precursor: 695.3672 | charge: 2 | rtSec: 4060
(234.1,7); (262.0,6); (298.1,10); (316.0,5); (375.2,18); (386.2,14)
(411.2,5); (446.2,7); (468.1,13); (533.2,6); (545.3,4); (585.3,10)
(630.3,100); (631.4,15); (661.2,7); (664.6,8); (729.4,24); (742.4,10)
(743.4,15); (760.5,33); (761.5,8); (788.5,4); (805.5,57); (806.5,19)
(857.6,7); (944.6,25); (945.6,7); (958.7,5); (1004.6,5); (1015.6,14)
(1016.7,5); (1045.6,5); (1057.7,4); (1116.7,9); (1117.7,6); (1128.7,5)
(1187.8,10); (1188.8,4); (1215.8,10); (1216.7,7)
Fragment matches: {"386.2": "y3", "630.3": "y5", "729.4": "y6", "944.6": "y8", "1015.6": "y9", "1128.7": "y10", "262.0": "b2", "375.2": "b3", "446.2": "b4", "661.2": "b6", "760.5": "b7", "1004.6": "b9", "1215.8": "b11", "742.4": "b7-H2O", "743.4": "b7-NH3", "234.1": "a2", "631.4": "y5 13C", "761.5": "b7 13C", "945.6": "y8 13C", "1016.7": "y9 13C", "1216.7": "b11 13C"}
Interpretation: NFLASQVPFPNR (prob. 0.99)
Modified residues: none; Chemical formula: C64H96N18O17; Monoisotopic mass: 1388.7201 Da; Share of listed intensity explained: 64%; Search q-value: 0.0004; Protein match: 3-hydroxyacyl-CoA dehydrogenase type-2 (JEQ12_019946, A0A836CP05); Precursor neutral mass: 1388.720 Da

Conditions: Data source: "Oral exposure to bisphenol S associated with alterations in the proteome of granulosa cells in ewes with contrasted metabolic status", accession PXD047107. The sample was taken from Ovis aries. The digesting enzyme was trypsin. Source instrument: LTQ Orbitrap Velos. Fragment m/z values are accurate only to about 0.5.